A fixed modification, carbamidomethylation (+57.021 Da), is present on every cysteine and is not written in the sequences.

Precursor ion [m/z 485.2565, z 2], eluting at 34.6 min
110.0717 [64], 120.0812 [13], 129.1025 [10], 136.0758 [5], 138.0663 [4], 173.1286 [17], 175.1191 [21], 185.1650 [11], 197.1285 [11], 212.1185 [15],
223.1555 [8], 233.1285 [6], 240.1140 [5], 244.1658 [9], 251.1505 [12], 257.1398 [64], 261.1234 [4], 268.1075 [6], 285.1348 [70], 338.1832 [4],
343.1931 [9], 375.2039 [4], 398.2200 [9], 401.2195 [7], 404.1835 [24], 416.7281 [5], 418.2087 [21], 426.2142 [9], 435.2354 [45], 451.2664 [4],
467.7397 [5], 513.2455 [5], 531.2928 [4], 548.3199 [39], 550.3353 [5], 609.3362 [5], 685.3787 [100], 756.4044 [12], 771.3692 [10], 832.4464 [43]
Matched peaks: [(175.1191, "y1 +R"), (338.1832, "y2 +Y"), (435.2354, "y3 +P"), (548.3199, "y4 +L"), (685.3787, "y5 +H"), (343.1931, "y5++"), (832.4464, "y6 +F"), (416.7281, "y6++"), (285.1348, "b2 +HF"), (418.2087, "y3-NH3"), (531.2928, "y4-NH3"), (404.1835, "b3-H2O"), (257.1398, "a2"), (223.1555, "int. HL-CO"), (233.1285, "int. PY-CO"), (251.1505, "int. HL"), (261.1234, "int. PY"), (398.2200, "int. FHL"), (110.0717, "imm(H)"), (120.0812, "imm(F)"), (136.0758, "imm(Y)")]
Interpretation: HFHLPYR (prob. 99%)
Calculated mass: 968.4981 Da
Backbone bonds with an ion: 6 of 6
Observed mass: 968.498 Da

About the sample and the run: The biological material was derived from Homo sapiens. Peptide fragmentation: HCD.